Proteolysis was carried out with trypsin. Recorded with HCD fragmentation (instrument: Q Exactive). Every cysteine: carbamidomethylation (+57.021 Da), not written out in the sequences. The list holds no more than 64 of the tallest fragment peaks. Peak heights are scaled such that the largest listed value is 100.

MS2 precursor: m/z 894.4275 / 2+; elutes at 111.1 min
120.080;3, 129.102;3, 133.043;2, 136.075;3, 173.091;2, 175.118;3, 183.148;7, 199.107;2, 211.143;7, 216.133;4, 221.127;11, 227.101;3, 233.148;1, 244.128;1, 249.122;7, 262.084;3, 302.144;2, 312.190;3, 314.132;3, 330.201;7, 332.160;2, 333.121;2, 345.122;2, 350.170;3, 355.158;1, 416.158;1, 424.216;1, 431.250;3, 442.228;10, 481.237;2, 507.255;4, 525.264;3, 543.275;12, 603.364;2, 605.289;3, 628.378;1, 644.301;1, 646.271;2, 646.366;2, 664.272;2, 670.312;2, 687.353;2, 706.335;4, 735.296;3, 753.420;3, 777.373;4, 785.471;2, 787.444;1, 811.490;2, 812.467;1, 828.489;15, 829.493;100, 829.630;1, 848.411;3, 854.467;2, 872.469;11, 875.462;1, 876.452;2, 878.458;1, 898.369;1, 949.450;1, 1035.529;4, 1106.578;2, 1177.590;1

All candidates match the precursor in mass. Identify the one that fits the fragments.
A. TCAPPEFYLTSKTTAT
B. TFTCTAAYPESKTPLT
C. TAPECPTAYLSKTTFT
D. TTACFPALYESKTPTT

Best fit: B
Matched b and y ions by option: 2 for A, 10 for B, 1 for C and 0 for D.

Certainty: near certain
Annotated peaks:
ion	m/z
immonium F	120.080
immonium C(cam)	133.043
immonium Y	136.075
a2	221.127
y2	233.148
int TAA	244.128
b2	249.122
y3-H2O	312.190
int PES	314.132
y3	330.201
b3-H2O	332.160
int CTA	333.121
b3	350.170
y4	431.250
int PESK	442.228
int PESKT	543.275
y6	646.366
b6-H2O	664.272
y8-H2O	854.467
y8	872.469
b8-H2O	898.369
y9	1035.529
y10	1106.578
y11	1177.590